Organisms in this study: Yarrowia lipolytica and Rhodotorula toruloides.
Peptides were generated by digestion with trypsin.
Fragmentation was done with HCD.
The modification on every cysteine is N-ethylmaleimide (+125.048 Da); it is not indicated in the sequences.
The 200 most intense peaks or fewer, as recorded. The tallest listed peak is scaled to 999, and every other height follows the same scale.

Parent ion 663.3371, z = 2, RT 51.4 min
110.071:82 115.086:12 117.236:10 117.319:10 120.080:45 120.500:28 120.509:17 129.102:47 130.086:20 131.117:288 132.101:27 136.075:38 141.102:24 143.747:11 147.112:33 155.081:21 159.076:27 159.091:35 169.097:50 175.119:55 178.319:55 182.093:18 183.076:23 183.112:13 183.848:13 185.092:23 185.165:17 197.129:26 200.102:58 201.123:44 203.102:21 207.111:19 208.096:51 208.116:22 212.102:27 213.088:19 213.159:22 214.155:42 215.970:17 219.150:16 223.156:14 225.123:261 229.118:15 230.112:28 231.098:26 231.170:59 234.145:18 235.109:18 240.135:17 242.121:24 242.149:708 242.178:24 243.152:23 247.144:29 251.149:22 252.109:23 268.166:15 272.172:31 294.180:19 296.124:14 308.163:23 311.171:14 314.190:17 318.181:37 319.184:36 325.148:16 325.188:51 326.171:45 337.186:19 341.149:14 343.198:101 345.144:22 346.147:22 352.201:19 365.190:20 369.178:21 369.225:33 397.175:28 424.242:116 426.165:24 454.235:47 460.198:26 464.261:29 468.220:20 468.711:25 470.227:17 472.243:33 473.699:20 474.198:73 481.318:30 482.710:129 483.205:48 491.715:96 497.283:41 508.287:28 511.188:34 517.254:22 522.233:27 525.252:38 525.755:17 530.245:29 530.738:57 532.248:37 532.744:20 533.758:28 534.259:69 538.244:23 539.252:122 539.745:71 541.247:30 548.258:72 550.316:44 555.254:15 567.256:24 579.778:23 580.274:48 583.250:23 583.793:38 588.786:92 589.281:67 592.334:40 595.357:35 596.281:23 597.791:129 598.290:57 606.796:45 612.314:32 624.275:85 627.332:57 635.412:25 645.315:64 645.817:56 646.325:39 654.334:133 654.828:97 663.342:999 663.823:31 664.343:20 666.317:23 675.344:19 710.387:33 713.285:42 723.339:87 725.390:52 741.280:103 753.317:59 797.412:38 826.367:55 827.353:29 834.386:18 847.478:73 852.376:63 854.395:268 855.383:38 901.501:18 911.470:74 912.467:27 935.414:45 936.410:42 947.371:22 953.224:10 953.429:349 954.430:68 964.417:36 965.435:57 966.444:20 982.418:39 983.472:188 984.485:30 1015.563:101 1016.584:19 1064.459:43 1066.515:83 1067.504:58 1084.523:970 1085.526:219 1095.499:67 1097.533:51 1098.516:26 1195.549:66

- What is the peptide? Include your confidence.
  LQTEGSDNHLVL - 0.99

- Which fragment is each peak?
  132.101 is y1 | 231.170 is y2 | 481.318 is y4 | 595.357 is y5 | 710.387 is y6 | 797.412 is y7 | 983.472 is y9 | 1084.523 is y10 | 606.796 is y11++ | 242.149 is b2 | 343.198 is b3 | 472.243 is b4 | 982.418 is b9 | 491.715 is b9++ | 1095.499 is b10 | 548.258 is b10++ | 597.791 is b11++ | 213.159 is y2-H2O | 1066.515 is y10-H2O | 1067.504 is y10-NH3 | 533.758 is y10-H2O++ | 534.259 is y10-NH3++ | 1195.549 is y11-NH3 | 225.123 is b2-NH3 | 325.188 is b3-H2O | 326.171 is b3-NH3 | 454.235 is b4-H2O | 827.353 is b8-H2O | 964.417 is b9-H2O | 482.710 is b9-H2O++ | 483.205 is b9-NH3++ | 539.252 is b10-H2O++ | 539.745 is b10-NH3++ | 588.786 is b11-H2O++ | 214.155 is a2 | 954.430 is a9 | 654.334 is precursor-H2O++ | 663.342 is precursor++ | 203.102 is int(TE-CO) | 212.102 is int(QT-H2O) | 213.088 is int(TE-H2O) | 223.156 is int(HL-CO) | 230.112 is int(QT) | 231.098 is int(TE) | 251.149 is int(HL) | 252.109 is int(NH) | 365.190 is int(NHL) | 464.261 is int(NHLV) | 110.071 is imm H | 243.152 is b2 13C | 598.290 is b11++ 13C | 1085.526 is y10 13C

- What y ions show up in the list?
  y1, y2, y4, y5, y6, y7, y9, y10 and y11.